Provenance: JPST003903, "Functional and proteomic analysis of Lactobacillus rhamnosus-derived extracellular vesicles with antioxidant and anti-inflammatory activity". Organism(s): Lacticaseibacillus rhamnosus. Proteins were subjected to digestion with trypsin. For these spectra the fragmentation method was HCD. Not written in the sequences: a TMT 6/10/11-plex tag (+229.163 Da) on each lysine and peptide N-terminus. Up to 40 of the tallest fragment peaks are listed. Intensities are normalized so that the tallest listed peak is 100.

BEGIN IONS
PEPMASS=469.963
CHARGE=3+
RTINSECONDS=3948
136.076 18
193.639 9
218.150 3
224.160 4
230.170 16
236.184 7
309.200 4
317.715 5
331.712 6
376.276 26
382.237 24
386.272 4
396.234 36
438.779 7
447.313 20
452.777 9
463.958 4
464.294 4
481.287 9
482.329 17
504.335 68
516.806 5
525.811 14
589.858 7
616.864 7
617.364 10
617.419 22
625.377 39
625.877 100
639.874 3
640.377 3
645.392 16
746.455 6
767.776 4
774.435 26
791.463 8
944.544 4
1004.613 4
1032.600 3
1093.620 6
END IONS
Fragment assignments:
m/z 376.276: y1 +K
m/z 447.313: y2 +A
m/z 224.160: y2(2+)
m/z 504.335: y3 +G
m/z 617.419: y4 +L
m/z 746.455: y5 +E
m/z 386.272: b1 +R
m/z 193.639: b1(2+)
m/z 331.712: b3(2+) +IY
m/z 791.463: b4 +E
m/z 396.234: b4(2+)
m/z 452.777: b5(2+) +L
m/z 481.287: b6(2+) +G
m/z 1032.600: b7 +A
m/z 516.806: b7(2+)
m/z 482.329: b2-17
m/z 645.392: b3-17
m/z 774.435: b4-17
m/z 944.544: b6-17
m/z 1004.613: a7
m/z 463.958: precursor-18(3+)
m/z 136.076: imm(Y)
m/z 230.170: whole tag
m/z 464.294: precursor-18(3+)+i
Rank 1: RIYELGAK 0.99
Formula: C59[13C]8H112N14[15N]2O16 | Calculated monoisotopic mass: 1406.8651 Da | Matched intensity: 58% | Cleavages seen: 6 of 7 | Taxon: Lacticaseibacillus rhamnosus | Observed mass: 1406.867 Da | Order not fixed by the main ion series: I2-Y3